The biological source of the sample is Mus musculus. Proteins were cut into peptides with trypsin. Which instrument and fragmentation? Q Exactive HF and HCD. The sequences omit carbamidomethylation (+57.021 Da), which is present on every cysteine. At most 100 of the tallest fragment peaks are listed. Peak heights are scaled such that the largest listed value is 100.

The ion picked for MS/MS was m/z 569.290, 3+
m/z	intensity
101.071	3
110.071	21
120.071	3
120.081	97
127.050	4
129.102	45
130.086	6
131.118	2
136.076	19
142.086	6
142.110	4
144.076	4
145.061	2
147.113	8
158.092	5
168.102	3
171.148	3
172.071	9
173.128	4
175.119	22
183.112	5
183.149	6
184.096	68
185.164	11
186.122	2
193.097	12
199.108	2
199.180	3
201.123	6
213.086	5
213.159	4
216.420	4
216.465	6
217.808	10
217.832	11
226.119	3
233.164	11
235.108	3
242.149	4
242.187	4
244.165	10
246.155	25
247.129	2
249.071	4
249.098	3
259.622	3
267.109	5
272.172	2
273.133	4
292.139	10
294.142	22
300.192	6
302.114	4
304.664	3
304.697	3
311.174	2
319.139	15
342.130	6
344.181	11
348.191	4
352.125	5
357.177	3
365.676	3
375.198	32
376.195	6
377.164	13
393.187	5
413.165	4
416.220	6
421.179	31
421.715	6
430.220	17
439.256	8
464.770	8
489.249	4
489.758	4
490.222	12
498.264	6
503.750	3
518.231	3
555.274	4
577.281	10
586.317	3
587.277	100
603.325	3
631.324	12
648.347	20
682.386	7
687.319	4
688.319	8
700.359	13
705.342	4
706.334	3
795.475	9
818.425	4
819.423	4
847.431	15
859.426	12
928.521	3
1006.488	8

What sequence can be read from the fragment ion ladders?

The precursor, m/z 569.290 with charge state 3+, has neutral mass 1704.848 Da.

y series | from C-terminus | start H2O + H+ (19.018):
y1 175.119: +156.101 = R
y2 246.155: +71.036 = A
y3 375.198: +129.043 = E
y4 490.222: +115.024 = D
y5 587.277: +97.055 = P
y6 700.359: +113.082 = L/I
y7 847.431: +147.072 = F
Final y -> MH+: 858.42 = an unassigned stretch

b ions in order from the N-terminus, measured from a proton (1.007):
b(n) 292.139: +291.132 = a gap, perhaps Q + Y
b(n) 421.179: +129.040 = E
b(n) 518.231: +97.052 = P
b(n) 631.324: +113.093 = L/I
b(n) 859.426: +228.102 = a gap, perhaps D + L/I, or E + V, or M + P, or N + N
b(n) 1006.488: +147.062 = F

Combined: <gap 291.132>EPL<gap 228.102>FLPDEAR. These steps give only the mass of each gap. L is written for L/I.

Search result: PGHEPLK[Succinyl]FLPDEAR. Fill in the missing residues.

PGH weighs 291.133, for the gap of 291.132.
K[Succinyl] weighs 228.111, for the gap of 228.102.
Calculated mass 1704.847 Da; observed 1704.848 Da.

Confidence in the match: highly likely, 90%
Ions assigned: 110.071 imm(H); 120.081 imm(F); 158.092 y1-NH3; 175.119 y1; 213.086 int. PD; 246.155 y2; 249.098 int. HE-H2O; 259.622 b5++; 267.109 int. HE; 292.139 b3; 294.142 y5++; 342.130 int. PDE; 375.198 y3; 393.187 a4; 413.165 int. PDEA; 421.179 b4; 430.220 b7++; 439.256 int. PLK[Succinyl]; 490.222 y4; 503.750 b8++; 518.231 b5; 586.317 int. PLK[Succinyl]F; 587.277 y5; 603.325 a6; 631.324 b6; 700.359 y6; 847.431 y7; 859.426 b7; 1006.488 b8